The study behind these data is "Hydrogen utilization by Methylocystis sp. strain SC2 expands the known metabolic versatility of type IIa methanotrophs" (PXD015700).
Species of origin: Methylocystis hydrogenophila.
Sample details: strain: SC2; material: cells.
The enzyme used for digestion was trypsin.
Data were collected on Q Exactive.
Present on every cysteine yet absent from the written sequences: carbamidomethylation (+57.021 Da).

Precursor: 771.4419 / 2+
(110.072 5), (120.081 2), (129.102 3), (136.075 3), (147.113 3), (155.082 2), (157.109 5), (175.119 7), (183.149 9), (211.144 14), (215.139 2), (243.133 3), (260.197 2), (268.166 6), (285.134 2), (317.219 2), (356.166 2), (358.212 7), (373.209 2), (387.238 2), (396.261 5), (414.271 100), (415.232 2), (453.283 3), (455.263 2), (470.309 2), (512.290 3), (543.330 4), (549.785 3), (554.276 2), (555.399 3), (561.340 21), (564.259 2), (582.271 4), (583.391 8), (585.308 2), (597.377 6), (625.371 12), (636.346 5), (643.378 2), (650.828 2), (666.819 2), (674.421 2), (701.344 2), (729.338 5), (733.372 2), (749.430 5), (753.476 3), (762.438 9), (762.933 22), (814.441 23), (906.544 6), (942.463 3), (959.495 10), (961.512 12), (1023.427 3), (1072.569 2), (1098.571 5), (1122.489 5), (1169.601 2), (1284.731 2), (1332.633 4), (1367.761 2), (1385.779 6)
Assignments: 762.933 is precursor-NH3²⁺; 959.495 is y9; 762.438 is precursor-H2O²⁺; 583.391 is b5; 175.119 is y1; 1385.779 is y13; 906.544 is b8; 636.346 is y6; 157.109 is y1-H2O; 942.463 is y9-NH3; 136.075 is immonium Y; 555.399 is a5; 453.283 is b4-NH3; 1367.761 is b13; 470.309 is b4; 1284.731 is y12; 1072.569 is y10
Peptide: RTLVIPPELGYGAR, probability 0.90
Molecular formula: C70H116N20O19
Error: -2.1 ppm
Intensity explained: 23%
Measured neutral mass: 1540.869 Da